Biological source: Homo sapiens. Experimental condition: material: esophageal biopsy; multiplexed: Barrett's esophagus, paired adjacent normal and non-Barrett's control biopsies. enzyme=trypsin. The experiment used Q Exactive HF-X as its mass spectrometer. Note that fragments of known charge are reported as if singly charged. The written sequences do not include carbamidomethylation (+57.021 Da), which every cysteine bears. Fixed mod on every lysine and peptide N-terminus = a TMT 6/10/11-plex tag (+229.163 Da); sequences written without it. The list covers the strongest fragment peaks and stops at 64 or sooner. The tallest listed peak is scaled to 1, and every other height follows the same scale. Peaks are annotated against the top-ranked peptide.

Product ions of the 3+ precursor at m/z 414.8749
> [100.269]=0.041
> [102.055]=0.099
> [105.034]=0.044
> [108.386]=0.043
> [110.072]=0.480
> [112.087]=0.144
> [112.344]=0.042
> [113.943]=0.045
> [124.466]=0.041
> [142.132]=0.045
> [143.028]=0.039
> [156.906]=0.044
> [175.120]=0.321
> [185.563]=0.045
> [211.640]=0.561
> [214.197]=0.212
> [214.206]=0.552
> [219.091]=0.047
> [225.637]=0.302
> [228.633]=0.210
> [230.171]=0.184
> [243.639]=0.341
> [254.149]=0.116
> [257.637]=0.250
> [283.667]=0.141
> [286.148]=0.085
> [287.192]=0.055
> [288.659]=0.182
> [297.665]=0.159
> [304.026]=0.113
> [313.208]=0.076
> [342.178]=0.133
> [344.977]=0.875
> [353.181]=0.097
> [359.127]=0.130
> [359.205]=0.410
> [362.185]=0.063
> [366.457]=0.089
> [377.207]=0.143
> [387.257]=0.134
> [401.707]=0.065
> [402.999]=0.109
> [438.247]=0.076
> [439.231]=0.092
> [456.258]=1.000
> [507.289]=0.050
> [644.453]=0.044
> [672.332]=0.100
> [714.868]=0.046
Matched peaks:
y1 175.120
y3 359.205
y4 456.258
y4^2 228.633
y6 672.332
b1 377.207
b2^2 257.637
b3^2 286.148
y3-17 342.178
y4-18 438.247
y4-17 439.231
b3-64 507.289
E immonium 102.055
H immonium 110.072
R-17 immonium 112.087
cleaved tag 230.171
Candidate: M(ox)HGSEPPSR (prob. 99%)
Chemical formula: C48[13C]4H84N15[15N]O17S | Calculated monoisotopic mass: 1241.6026 Da | Precursor mass error: +0.2 ppm | Share of listed intensity explained: 43% | Backbone bonds with an ion: 6 of 8 | Protein's organism: Homo sapiens | Observed mass: 1241.603 Da